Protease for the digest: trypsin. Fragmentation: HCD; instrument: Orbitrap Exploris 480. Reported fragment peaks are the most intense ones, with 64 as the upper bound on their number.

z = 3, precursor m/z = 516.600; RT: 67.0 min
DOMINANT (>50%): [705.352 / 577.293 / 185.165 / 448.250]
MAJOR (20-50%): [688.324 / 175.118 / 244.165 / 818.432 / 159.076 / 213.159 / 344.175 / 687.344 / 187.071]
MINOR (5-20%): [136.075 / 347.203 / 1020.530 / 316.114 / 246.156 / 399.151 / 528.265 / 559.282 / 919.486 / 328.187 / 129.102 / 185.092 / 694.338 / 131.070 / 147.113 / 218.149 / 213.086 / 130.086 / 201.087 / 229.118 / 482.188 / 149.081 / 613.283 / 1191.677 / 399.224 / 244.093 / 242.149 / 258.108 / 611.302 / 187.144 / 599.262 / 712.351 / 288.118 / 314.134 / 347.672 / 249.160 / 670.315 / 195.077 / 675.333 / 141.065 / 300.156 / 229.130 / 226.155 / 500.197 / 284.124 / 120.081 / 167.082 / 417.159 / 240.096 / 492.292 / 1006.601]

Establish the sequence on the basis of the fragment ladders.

The 3+ precursor ion, m/z 516.600, has neutral mass 1546.778 Da.

y ladder from the C-terminus, baseline water + proton = 19.018:
y1 175.118: +156.100 = R
y2 246.156: +71.038 = A
y3 347.203: +101.047 = T
y4 448.250: +101.047 = T
y5 577.293: +129.043 = E
y6 705.352: +128.059 = Q
y7 818.432: +113.080 = L/I
y8 919.486: +101.054 = T
y9 1020.530: +101.044 = T
Taking the last y ion from MH+ leaves 527.26 = an unassigned stretch

b fragments, read from the N-terminus, starting with one proton (1.007):
b2 213.159: +212.152 = perhaps L/I + V (order unknown)
b3 328.187: +115.028 = D
b4 399.224: +71.037 = A
b5 528.265: +129.041 = E

Putting the steps together: [212.152 Da]DAETTLQETTAR. This is not a full sequence. L stands for leucine or isoleucine, which have the same mass.

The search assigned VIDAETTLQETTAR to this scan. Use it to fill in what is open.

Gap 212.152 -> VI (212.152)
Its calculated mass is 1546.784 Da, and the precursor gives 1546.778.

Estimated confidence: 99%
Peak identities: 159.076: int DA-CO; 175.118: y1; 185.165: a2; 187.071: int DA; 201.087: int AE; 213.159: b2; 229.118: int ID; 229.130: y2-NH3; 240.096: int QE-H2O; 242.149: int LQ; 246.156: y2; 258.108: int QE; 300.156: int IDA; 316.114: int DAE; 328.187: b3; 344.175: y6-H2O(2+); 347.203: y3; 399.224: b4; 417.159: int DAET; 448.250: y4; 528.265: b5; 559.282: y5-H2O; 577.293: y5; 611.302: b6-H2O; 687.344: y6-H2O; 688.324: y6-NH3; 705.352: y6; 712.351: b7-H2O; 818.432: y7; 919.486: y8; 1020.530: y9